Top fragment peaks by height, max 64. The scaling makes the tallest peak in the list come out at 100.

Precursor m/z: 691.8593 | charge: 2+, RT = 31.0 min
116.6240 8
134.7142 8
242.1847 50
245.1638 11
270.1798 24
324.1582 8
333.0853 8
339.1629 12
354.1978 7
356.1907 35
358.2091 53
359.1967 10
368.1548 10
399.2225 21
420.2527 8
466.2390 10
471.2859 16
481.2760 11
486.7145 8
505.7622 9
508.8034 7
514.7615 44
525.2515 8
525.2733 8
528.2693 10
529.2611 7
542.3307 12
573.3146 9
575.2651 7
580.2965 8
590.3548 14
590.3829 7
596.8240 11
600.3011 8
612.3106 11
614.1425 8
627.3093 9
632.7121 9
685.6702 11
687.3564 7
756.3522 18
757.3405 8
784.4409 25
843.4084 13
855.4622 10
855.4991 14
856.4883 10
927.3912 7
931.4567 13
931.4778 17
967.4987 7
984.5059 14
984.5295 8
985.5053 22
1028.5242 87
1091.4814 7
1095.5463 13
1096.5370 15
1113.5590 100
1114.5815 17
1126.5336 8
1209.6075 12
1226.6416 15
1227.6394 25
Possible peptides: {"[Carbamidomethyl]-VLEEANQAINPK": "75%"}
Assignments: y3 (358.2091); y4 (471.2859); y5 (542.3307); y7 (784.4409); y8 (855.4622); y9 (984.5059); y10 (1113.5590); y11 (1226.6416); b2 (270.1798); b3 (399.2225); b4 (528.2693); y9-NH3 (967.4987); y10-H2O (1095.5463); y10-NH3 (1096.5370); y11-NH3 (1209.6075); a2 (242.1847)

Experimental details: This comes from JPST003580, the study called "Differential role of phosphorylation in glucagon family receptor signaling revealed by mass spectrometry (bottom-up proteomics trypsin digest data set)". Sample: Homo sapiens. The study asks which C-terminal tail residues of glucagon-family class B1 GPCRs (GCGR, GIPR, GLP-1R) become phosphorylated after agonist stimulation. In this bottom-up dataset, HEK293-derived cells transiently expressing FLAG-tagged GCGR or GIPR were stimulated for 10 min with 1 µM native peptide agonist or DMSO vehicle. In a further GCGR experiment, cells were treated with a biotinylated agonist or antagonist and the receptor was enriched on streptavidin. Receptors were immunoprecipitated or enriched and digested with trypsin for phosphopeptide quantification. Sample conditions: strain: FreeStyle 293-F; material: cells; treatment: biotinylated GCGR agonist; dose: 1 µM; time: 10 min. The proteins were cleaved with trypsin.